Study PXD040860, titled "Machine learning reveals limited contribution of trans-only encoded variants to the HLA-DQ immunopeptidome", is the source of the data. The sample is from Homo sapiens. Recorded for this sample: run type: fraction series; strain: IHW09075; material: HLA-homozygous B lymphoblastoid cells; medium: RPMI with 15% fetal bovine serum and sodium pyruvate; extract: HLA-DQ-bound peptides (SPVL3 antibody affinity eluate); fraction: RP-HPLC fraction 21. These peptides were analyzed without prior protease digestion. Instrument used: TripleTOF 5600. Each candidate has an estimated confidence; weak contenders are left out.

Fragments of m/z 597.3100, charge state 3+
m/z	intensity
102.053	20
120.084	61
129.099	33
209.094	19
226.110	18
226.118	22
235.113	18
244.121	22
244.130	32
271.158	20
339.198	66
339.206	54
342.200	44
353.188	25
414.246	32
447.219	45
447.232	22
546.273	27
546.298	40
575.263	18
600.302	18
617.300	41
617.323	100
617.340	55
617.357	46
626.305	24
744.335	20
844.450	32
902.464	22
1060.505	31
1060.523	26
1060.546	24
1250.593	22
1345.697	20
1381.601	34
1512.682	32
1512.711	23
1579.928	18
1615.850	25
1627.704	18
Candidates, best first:
- ASFEAQGALANIAVDKAN	probable, 90%
Modifications: none | Intensity explained: 21% | Backbone bonds with an ion: 4 of 17 | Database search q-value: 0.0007
Assigned peaks: 102.053 -> imm E, 447.219 -> y4, 600.302 -> y6-NH3, 617.323 -> y6, 744.335 -> b8-H2O, 844.450 -> y8, 1060.505 -> b11